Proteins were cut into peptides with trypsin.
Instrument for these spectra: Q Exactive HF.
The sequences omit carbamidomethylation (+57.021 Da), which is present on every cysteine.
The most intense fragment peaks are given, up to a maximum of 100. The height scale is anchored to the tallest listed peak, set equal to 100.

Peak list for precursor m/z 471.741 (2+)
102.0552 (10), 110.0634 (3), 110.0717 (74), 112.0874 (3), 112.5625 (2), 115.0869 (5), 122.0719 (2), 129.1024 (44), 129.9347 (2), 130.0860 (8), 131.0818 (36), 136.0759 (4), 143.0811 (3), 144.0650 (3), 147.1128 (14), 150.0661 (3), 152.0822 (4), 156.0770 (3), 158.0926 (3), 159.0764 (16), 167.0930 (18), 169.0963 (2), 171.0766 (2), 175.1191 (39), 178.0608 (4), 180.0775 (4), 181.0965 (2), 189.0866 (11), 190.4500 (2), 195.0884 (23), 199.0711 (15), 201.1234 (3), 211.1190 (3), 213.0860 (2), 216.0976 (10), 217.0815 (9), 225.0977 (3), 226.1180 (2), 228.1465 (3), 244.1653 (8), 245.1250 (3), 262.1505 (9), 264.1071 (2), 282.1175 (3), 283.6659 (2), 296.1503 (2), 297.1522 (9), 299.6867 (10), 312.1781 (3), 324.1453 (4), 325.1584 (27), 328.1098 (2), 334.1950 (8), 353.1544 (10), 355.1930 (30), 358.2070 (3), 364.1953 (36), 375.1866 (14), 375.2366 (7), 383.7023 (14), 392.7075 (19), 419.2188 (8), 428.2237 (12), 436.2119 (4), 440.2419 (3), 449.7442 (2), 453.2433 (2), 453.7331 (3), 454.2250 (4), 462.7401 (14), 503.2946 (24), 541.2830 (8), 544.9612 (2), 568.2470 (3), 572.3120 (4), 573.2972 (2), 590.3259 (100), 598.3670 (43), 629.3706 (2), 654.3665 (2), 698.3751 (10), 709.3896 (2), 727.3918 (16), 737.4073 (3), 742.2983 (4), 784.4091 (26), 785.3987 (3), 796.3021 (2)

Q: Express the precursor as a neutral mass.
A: It is 941.467 Da, since (m/z − 1.00728) × 2 gives that value.

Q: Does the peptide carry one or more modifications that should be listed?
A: No modifications to list.

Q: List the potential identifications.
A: SAGHSQISR
Reliability: firm, 99%

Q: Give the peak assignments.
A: y5+ (590.3259), imm(H) (110.0717), y1+ (175.1191), y6++ (364.1953), a2+ (131.0818), y6-H2O++ (355.1930), y7+ (784.4091), y4+ (503.2946), int(GH) (195.0884), y7++ (392.7075), int(GH-CO) (167.0930), b2+ (159.0764), y6+ (727.3918), y7-H2O++ (383.7023), precursor-H2O++ (462.7401), y8++ (428.2237), b4+ (353.1544), b3+ (216.0976), y2+ (262.1505), y8-H2O++ (419.2188), y3+ (375.2366), y5-H2O+ (572.3120), y1-NH3+ (158.0926), imm(R-NH3) (112.0874), int(HS) (225.0977), int(IS) (201.1234), int(GHS) (282.1175), b6+ (568.2470), y2-NH3+ (245.1250), y3-NH3+ (358.2070), y5-NH3+ (573.2972), int(GHS-H2O) (264.1071)

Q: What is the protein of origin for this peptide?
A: Intermembrane lipid transfer protein VPS13A (VPS13A, Q96RL7), residues 2692 to 2700.

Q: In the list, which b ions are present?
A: b2, b3, b4 and b6.